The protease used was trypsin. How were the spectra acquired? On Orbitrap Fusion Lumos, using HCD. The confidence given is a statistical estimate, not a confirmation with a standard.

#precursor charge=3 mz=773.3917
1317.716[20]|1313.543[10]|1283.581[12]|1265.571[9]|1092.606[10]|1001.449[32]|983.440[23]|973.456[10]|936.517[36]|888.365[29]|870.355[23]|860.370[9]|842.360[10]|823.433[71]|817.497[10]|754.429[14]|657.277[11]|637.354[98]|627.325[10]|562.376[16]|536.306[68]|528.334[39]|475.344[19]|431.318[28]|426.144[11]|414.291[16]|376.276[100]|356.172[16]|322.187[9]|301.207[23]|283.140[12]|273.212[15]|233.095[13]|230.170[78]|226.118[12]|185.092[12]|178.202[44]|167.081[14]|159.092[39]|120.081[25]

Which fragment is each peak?
| m/z | ion |
|---|---|
| 120.081 | imm F |
| 159.092 | imm W |
| 226.118 | internal-PQ |
| 230.170 | tag ion |
| 233.095 | a2 |
| 283.140 | internal-PQG |
| 322.187 | internal-AHL |
| 356.172 | internal-FAH |
| 376.276 | y1 |
| 536.306 | y2 |
| 637.354 | y3 |
| 823.433 | y4 |
| 860.370 | a8 |
| 870.355 | b8-H2O |
| 888.365 | b8 |
| 936.517 | y5 |
| 973.456 | a9 |
| 983.440 | b9-H2O |
| 1001.449 | b9 |
| 1092.606 | y7 |
| 1265.571 | b12-H2O |
| 1283.581 | b12 |
| 1317.716 | y9 |

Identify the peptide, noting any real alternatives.
EMNSAFAHLPQGVLWTC(+57.02)K(+229.16), almost certain, 99%

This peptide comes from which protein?
UDP-glucuronosyltransferase 3A1 (Ugt3a1, Q3UP75), residues 315 to 332 (not unique: other genes encoding it, 1).